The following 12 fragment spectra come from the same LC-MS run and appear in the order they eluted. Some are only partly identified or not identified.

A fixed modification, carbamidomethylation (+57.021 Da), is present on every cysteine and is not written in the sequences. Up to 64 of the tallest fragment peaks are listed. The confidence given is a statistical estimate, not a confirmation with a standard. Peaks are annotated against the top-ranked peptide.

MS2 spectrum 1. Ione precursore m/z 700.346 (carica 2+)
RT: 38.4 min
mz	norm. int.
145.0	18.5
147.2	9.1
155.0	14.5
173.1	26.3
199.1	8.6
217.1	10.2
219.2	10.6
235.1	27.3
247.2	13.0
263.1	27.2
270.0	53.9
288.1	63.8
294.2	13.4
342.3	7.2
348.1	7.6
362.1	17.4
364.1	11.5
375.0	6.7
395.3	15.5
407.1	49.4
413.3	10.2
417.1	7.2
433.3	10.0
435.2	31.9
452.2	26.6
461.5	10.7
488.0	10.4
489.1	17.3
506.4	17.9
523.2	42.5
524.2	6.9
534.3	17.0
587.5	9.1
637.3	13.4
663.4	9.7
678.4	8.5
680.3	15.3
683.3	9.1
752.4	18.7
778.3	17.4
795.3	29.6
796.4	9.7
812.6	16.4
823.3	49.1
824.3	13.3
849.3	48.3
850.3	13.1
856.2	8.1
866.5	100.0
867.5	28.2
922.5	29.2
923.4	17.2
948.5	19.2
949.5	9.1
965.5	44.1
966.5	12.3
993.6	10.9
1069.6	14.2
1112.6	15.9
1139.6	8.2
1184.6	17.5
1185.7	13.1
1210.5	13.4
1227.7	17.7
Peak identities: 147.2 (y1), 294.2 (y2), 395.3 (y3), 452.2 (y4), 523.2 (y5), 680.3 (y6), 795.3 (y7), 866.5 (y8), 965.5 (y9), 1112.6 (y10), 1227.7 (y11), 173.1 (b2), 288.1 (b3), 435.2 (b4), 534.3 (b5), 1210.5 (y11-NH3), 155.0 (b2-H2O), 270.0 (b3-H2O), 417.1 (b4-H2O), 145.0 (a2), 407.1 (a4), 948.5 (b9 or y9-NH3), 524.2 (y5 isotope), 796.4 (y7 isotope), 867.5 (y8 isotope), 966.5 (y9 isotope)
Matches: {"ATDFVADR(cit)AGTFK": "good"}
Calculated mass: 1398.6779 Da; Intensity explained: 55%; Source protein: Isocitrate dehydrogenase [NADP], mitochondrial (IDH2, P48735); Protein's organism: Homo sapiens

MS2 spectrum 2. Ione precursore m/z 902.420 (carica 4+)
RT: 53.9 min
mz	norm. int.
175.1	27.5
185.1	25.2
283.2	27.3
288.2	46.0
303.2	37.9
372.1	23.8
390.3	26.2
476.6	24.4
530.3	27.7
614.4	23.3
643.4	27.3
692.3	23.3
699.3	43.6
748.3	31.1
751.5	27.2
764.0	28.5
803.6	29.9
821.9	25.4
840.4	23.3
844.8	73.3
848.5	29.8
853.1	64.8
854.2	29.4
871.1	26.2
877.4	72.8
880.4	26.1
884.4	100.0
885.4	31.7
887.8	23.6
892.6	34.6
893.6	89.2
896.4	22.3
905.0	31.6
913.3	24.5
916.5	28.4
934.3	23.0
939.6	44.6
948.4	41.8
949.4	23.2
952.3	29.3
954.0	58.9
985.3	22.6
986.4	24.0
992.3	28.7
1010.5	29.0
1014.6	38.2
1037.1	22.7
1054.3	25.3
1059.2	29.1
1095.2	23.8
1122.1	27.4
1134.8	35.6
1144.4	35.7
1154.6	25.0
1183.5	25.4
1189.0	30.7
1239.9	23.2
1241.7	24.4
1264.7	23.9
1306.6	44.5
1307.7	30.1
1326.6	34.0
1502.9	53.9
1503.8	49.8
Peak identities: 175.1 (y1), 530.3 (y5), 643.4 (y6), 877.4 (y8), 1326.6 (y12), 764.0 (y14++), 1014.6 (y18++), 1144.4 (y20++), 954.0 (y26+++), 390.3 (b5), 748.3 (b8), 372.1 (b5-H2O)
Matches: {"SGSGTMNLGGSLTRQ(deam)MEKDETVSDCSPHIANIGR": "tentative", "SGSGTMN(deam)LGGSLTRQMEKDETVSDCSPHIANIGR": "speculative", "SGSGTMNLGGSLTRQMEKDETVSDCSPHIANIGR as its M+1 isotope": "speculative"}
A deamidated peptide is hard to tell from a heavier isotope of the unmodified one.
Source protein: F-actin-capping protein subunit beta (CAPZB, P47756); Protein's organism: Homo sapiens

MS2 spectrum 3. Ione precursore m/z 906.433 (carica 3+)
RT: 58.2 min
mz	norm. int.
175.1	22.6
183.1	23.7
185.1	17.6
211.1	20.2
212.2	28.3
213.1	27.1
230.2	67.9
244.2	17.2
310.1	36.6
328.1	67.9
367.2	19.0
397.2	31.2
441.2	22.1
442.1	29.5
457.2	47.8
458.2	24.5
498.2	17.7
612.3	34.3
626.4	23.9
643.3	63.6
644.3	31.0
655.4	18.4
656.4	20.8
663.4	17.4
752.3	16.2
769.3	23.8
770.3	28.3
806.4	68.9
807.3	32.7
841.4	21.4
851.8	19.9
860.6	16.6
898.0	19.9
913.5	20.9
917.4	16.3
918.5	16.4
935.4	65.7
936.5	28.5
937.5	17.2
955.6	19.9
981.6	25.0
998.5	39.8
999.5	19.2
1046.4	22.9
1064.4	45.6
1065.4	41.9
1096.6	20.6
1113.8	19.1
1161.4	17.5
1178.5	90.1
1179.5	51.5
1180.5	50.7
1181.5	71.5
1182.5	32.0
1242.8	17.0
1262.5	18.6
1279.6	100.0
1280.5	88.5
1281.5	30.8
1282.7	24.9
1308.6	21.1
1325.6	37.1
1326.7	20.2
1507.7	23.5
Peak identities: 310.1 (y2), 457.2 (y3), 643.3 (y5), 806.4 (y6), 935.4 (y7), 1064.4 (y8), 1178.5 (y9), 1279.6 (y10), 1507.7 (y12), 860.6 (y14++), 230.2 (b2), 626.4 (b5), 998.5 (b8), 1325.6 (b11), 663.4 (b11++), 770.3 (b13++), 1161.4 (y9-NH3), 1262.5 (y10-NH3), 981.6 (b8-NH3), 917.4 (y15++ or y7-H2O), 1046.4 (y17++ or y8-H2O), 1308.6 (y21++ or b11-NH3), 644.3 (y5 isotope), 807.3 (y6 isotope), 936.5 (y7 isotope), 999.5 (b8 isotope), 1179.5 (y9 isotope), 1280.5 (y10 isotope), 1326.7 (b11 isotope)
Matches: {"TKPIWTR(cit)NPDDITNEEYGEFYK": "good", "TKPIWTRN(deam)PDDITNEEYGEFYK": "speculative"}
The site of the modification is ambiguous.
Calculated mass: 2716.2657 Da; Intensity explained: 56%; Source protein: Heat shock protein HSP 90-alpha (HSP90AA1, P07900); Protein's organism: Homo sapiens

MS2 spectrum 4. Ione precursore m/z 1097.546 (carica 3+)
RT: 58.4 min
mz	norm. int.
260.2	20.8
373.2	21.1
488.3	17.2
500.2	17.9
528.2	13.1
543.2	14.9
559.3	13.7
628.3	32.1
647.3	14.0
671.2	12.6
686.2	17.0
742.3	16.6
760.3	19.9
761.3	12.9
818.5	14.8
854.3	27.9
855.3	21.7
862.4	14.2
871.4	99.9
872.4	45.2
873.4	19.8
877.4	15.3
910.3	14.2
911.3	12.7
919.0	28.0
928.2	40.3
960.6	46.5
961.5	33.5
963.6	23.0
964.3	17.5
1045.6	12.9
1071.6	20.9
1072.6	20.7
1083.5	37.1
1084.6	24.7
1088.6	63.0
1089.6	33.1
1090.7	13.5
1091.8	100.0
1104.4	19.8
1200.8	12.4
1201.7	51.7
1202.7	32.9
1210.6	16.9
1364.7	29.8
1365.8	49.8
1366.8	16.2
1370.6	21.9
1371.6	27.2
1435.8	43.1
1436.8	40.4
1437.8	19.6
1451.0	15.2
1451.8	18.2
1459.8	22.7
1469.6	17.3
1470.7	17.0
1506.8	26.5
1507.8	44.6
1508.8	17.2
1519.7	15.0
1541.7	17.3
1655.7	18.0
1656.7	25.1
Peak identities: 260.2 (y2), 373.2 (y3), 488.3 (y4), 559.3 (y5), 760.3 (y7), 960.6 (y9), 1088.6 (y10), 1201.7 (y11), 1364.7 (y12), 1435.8 (y13), 818.5 (y15++), 1104.4 (y21++), 1210.6 (y23++), 543.2 (b4), 671.2 (b5), 742.3 (b6), 871.4 (b7), 1083.5 (b9), 1370.6 (b12), 1469.6 (b13), 1655.7 (b15), 928.2 (b17++), 963.6 (b18++), 628.3 (y6-H2O), 1071.6 (y10-NH3), 854.3 (b7-NH3), 919.0 (b17-H2O++), 1506.8 (y14 or b28-H2O++), 872.4 (b7 isotope), 961.5 (y9 isotope), 1084.6 (b9 isotope), 1089.6 (y10 isotope), 1202.7 (y11 isotope), 1436.8 (y13 isotope), 1470.7 (b13 isotope)
Matches: {"QREEQAEPDGTEVADKAAYLQSLNSADLLK as its M+1 isotope": "tentative", "QREEQAEPDGTEVADKAAYLQ(deam)SLNSADLLK": "speculative"}
A deamidated peptide is hard to tell from a heavier isotope of the unmodified one.

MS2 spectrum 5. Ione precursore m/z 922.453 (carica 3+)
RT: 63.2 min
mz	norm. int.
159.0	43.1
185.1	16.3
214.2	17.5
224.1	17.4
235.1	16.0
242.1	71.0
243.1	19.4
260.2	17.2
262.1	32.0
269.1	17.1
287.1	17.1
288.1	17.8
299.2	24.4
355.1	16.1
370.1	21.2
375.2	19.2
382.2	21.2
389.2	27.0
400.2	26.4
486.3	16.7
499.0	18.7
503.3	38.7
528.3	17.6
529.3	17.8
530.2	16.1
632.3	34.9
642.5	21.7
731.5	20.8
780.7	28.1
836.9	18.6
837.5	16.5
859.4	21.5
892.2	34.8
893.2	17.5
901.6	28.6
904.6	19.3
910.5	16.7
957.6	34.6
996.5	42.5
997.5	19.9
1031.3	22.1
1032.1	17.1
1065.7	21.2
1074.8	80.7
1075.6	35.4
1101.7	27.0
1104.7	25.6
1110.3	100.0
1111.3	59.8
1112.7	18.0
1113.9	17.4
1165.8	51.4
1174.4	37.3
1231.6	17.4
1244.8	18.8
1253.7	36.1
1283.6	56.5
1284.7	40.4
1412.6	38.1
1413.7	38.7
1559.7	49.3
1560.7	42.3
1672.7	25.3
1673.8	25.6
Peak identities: 262.1 (y2), 375.2 (y3), 503.3 (y4), 632.3 (y5), 859.4 (y7), 996.5 (y8), 499.0 (y8++), 1283.6 (y11), 642.5 (y11++), 1412.6 (y12), 1559.7 (y13), 780.7 (y13++), 1672.7 (y14), 836.9 (y14++), 957.6 (y16++), 1031.3 (y17++), 1074.8 (y18++), 1110.3 (y19++), 1174.4 (y20++), 159.0 (b2), 260.2 (b3), 486.3 (y4-NH3), 1065.7 (y18-H2O++), 242.1 (b3-H2O), 299.2 (b4-H2O), 400.2 (b5-H2O), 528.3 (b6-H2O), 529.3 (b6-NH3), 997.5 (y8 isotope), 1284.7 (y11 isotope), 1413.7 (y12 isotope), 1560.7 (y13 isotope), 1673.8 (y14 isotope)
Matches: {"GTTGTQASFLQLFEGDDHKVEQLDK as its M+1 isotope": "fair", "GTTGTQASFLQ(deam)LFEGDDHKVEQLDK": "speculative", "GTTGTQ(deam)ASFLQLFEGDDHKVEQLDK": "speculative"}
Source protein: Adenylosuccinate lyase (ADSL, P30566); Protein's organism: Homo sapiens

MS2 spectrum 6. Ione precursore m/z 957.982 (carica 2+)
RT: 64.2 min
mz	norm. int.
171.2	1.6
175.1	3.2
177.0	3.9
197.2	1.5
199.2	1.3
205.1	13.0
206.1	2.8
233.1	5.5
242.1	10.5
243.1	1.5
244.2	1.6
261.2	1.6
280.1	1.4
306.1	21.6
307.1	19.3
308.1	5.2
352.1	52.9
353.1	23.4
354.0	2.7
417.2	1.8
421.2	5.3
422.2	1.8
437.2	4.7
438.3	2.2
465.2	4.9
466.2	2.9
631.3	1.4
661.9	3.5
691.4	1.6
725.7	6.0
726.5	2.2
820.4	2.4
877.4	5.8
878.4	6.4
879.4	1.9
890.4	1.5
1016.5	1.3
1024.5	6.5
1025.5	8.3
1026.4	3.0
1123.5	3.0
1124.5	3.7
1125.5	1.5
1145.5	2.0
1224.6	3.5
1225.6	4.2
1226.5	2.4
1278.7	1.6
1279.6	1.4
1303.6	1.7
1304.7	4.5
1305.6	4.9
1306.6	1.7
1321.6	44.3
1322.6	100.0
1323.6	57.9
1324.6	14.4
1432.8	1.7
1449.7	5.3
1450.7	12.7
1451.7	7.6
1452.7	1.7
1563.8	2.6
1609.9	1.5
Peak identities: 175.1 (y1), 306.1 (y2), 421.2 (y3), 878.4 (y8), 1025.5 (y9), 1124.5 (y10), 1225.6 (y11), 1322.6 (y12), 661.9 (y12++), 1450.7 (y13), 1563.8 (y14), 205.1 (b2), 352.1 (b3), 465.2 (b4), 1609.9 (b15), 1304.7 (y12-H2O), 1305.6 (y12-NH3), 177.0 (a2), 437.2 (a4), 422.2 (y3 isotope), 879.4 (y8 isotope), 1026.4 (y9 isotope), 1125.5 (y10 isotope), 1226.5 (y11 isotope), 1306.6 (y12-NH3 isotope), 1323.6 (y12 isotope), 1451.7 (y13 isotope)
Matches: {"GFFIKPTVFGGVQ(deam)DDMR": "tentative", "GFFIKPTVFGGVQDDMR as its M+1 isotope": "speculative"}
A deamidated peptide is hard to tell from a heavier isotope of the unmodified one.

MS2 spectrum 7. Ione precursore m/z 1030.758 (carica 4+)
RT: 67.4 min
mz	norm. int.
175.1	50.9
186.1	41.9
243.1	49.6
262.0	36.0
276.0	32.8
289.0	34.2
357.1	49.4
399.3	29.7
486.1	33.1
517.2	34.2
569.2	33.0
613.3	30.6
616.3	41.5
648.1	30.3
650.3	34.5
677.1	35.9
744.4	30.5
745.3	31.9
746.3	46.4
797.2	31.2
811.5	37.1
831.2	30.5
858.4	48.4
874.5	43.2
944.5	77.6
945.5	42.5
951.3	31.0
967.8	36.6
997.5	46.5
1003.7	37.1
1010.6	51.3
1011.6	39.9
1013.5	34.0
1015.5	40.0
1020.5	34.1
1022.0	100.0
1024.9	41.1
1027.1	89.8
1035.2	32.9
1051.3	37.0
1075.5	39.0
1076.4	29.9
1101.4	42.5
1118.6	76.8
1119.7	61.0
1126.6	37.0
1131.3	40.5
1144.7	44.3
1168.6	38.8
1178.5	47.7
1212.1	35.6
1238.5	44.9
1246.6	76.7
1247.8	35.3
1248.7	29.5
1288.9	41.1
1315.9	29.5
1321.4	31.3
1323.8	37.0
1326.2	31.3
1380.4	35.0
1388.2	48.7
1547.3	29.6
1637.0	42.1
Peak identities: 175.1 (y1), 517.2 (y4), 616.3 (y5), 745.3 (y6), 944.5 (y8), 1118.6 (y10), 1246.6 (y11), 1075.5 (y20++), 357.1 (b3), 1020.5 (b8), 1323.8 (b23++), 1388.2 (b24++), 1315.9 (b35+++), 399.3 (y3-NH3), 945.5 (y8 isotope), 1119.7 (y10 isotope), 1247.8 (y11 isotope)
Matches: {"KDIENQYETQITQIEHEVSSSGQ(deam)EVQSSAKEVTQLR": "tentative", "KDIENQYETQITQIEHEVSSSGQEVQSSAKEVTQLR as its M+1 isotope": "speculative", "KDIENQYETQITQ(deam)IEHEVSSSGQEVQSSAKEVTQLR": "speculative", "KDIENQYETQ(deam)ITQIEHEVSSSGQEVQSSAKEVTQLR": "speculative"}

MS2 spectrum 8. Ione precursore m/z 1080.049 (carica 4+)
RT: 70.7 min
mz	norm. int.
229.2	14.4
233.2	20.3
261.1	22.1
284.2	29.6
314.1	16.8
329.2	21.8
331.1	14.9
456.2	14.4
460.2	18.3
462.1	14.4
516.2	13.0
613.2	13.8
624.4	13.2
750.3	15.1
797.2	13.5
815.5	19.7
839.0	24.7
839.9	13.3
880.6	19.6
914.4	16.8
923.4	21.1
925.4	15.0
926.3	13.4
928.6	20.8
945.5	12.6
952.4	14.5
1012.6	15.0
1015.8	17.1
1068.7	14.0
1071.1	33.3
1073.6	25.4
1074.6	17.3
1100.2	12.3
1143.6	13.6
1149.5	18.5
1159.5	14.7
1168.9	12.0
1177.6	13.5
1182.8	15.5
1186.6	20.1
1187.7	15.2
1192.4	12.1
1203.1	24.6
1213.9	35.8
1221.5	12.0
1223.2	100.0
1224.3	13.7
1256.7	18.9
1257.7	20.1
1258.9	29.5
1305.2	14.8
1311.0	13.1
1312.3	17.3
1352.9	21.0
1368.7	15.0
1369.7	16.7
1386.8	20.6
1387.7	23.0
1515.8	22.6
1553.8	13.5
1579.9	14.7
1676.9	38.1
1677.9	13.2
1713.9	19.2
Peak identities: -
Matches: none found

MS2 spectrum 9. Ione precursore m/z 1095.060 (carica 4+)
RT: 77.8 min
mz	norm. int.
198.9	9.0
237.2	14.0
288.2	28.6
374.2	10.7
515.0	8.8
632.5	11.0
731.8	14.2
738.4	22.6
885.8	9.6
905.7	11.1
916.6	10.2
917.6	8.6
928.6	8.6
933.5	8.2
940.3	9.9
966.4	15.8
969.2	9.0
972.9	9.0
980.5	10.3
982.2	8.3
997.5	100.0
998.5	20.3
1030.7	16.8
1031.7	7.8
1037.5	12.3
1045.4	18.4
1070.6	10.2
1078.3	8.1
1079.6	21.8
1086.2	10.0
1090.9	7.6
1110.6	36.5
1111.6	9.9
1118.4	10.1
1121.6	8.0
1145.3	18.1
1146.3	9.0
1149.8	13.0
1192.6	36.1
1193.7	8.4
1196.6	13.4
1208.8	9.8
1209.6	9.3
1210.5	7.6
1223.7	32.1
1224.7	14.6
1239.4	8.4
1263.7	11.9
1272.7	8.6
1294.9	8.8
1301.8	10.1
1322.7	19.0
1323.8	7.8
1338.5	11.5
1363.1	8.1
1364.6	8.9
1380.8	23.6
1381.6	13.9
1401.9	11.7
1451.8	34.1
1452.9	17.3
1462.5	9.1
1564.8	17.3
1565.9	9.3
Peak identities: 288.2 (y2), 515.0 (y9++), 1208.8 (y21++), 1294.9 (y33+++), 1380.8 (y35+++), 237.2 (b2), 632.5 (b10++), 731.8 (b12++), 1338.5 (b22++), 1223.7 (y11-NH3), 1149.8 (b19-H2O++), 1272.7 (y22++ or b21++), 1224.7 (y11-NH3 isotope)
Matches: {"VHEEEIRELQAQLQEQQVQVEMDMSKPDLTAALRDIR as its M+1 isotope": "fair", "VHEEEIRELQAQLQ(deam)EQQVQVEMDMSKPDLTAALRDIR": "speculative"}
A deamidated peptide is hard to tell from a heavier isotope of the unmodified one.

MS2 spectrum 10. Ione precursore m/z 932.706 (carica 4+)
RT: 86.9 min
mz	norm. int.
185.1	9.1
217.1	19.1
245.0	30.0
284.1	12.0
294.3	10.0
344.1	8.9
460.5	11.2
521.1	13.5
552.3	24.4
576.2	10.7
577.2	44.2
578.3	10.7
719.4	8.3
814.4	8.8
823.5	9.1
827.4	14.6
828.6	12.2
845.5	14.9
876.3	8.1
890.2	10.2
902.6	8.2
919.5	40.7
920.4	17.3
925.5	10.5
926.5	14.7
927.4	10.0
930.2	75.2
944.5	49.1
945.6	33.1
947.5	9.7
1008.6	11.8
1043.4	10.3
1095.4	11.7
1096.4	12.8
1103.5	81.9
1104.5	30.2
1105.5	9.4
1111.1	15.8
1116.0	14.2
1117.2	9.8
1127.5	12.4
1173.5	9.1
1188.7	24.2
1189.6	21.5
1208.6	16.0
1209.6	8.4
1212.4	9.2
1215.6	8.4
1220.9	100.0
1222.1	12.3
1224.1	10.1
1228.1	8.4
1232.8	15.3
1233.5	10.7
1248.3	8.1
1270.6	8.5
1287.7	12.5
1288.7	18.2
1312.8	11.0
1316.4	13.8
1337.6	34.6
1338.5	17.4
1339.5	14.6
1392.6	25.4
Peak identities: 294.3 (y2), 577.2 (y4), 919.5 (y7), 460.5 (y7++), 1103.5 (y9), 552.3 (y9++), 1232.8 (y10), 1116.0 (y19++), 1220.9 (y21++), 1392.6 (y24++), 576.2 (b5), 845.5 (b8), 944.5 (b9), 1188.7 (b11), 1287.7 (b12), 1215.6 (y10-NH3), 926.5 (b9-H2O), 1270.6 (y22++ or b12-NH3), 578.3 (y4 isotope), 920.4 (y7 isotope), 927.4 (b9-H2O isotope), 945.6 (b9 isotope), 1104.5 (y9 isotope), 1189.6 (b11 isotope)
Matches: {"KIGYNPATVPFVPISGWHGDN(deam)MLEPSPNMPWFK": "tentative", "KIGYNPATVPFVPISGWHGDNMLEPSPN(deam)MPWFK": "speculative"}
The site of the modification is ambiguous.

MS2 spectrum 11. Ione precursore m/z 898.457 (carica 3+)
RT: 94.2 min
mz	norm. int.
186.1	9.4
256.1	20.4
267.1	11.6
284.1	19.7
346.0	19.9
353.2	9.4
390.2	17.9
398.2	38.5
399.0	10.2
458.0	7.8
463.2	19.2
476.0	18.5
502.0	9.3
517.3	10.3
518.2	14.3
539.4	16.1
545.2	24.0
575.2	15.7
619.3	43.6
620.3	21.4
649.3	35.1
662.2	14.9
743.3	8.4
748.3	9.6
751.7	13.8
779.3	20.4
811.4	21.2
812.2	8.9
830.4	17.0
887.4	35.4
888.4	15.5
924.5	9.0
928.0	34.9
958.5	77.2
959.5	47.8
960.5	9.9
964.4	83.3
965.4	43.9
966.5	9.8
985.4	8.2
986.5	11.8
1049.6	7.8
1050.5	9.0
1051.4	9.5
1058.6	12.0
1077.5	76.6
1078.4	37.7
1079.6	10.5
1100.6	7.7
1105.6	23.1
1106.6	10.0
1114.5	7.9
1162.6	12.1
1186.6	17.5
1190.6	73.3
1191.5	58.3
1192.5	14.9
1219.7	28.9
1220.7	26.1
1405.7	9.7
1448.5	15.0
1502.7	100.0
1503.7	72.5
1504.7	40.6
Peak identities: 390.2 (y3), 518.2 (y4), 649.3 (y5), 748.3 (y6), 958.5 (y8), 1105.6 (y9), 1219.7 (y10), 1405.7 (y11), 1502.7 (y12), 751.7 (y12++), 267.1 (b2), 463.2 (b4), 619.3 (b6), 779.3 (b7), 964.4 (b9), 1077.5 (b10), 539.4 (b10++), 1190.6 (b11), 346.0 (b3-H2O), 1049.6 (a10), 620.3 (b6 isotope), 959.5 (y8 isotope), 965.4 (b9 isotope), 1078.4 (b10 isotope), 1106.6 (y9 isotope), 1191.5 (b11 isotope), 1220.7 (y10 isotope), 1503.7 (y12 isotope)
Matches: {"HEPVGVCGQIIPWNFPLVMQGWK as its M+1 isotope": "good"}
Calculated mass: 2691.3454 Da; Intensity explained: 65%; Source protein: Aldehyde dehydrogenase X, mitochondrial (ALDH1B1, P30837); Protein's organism: Homo sapiens

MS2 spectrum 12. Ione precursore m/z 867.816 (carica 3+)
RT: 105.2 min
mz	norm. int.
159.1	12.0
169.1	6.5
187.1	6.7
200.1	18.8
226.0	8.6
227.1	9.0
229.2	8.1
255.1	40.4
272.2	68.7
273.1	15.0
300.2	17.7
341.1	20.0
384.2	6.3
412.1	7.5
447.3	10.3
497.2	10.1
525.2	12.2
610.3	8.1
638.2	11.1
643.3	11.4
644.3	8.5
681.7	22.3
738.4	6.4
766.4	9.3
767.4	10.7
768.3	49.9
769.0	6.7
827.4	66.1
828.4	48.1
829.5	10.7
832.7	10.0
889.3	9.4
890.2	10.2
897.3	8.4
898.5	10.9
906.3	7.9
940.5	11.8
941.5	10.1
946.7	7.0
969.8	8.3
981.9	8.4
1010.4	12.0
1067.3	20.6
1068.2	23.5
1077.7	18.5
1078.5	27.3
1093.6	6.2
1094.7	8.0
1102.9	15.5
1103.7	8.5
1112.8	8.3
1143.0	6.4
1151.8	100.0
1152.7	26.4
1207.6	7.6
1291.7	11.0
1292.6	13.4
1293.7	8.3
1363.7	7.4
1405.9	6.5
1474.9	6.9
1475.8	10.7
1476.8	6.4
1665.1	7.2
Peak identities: 447.3 (y4), 643.3 (y6), 827.4 (y8), 940.5 (y9), 1291.7 (y12), 768.3 (y14++), 832.7 (y15++), 889.3 (y16++), 1067.3 (y20++), 1102.9 (y21++), 1207.6 (y23++), 300.2 (b2), 525.2 (b5), 1093.6 (y21-H2O++), 1292.6 (b12-NH3), 272.2 (a2), 1077.7 (y10 or b20++), 159.1 (W immonium), 1293.7 (b12-NH3 isotope)
Matches: {"WLPAGDALLQMITIHLPSPVTAQK as its M+1 isotope": "fair"}

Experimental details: The biological source of the sample is Homo sapiens. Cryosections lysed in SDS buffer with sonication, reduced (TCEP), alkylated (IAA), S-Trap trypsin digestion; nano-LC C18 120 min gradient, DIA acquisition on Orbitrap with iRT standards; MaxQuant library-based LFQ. Conditions of this sample: material: skeletal muscle biopsy; clinical group: healthy (no neuromuscular disorder); extract: whole tissue protein lysate, tryptic digest. The protein sample was treated with trypsin for digestion. Spectra were acquired by HCD fragmentation; the instrument was Orbitrap Fusion Lumos. Low-resolution MS/MS; allow 0.5 m/z on fragment masses.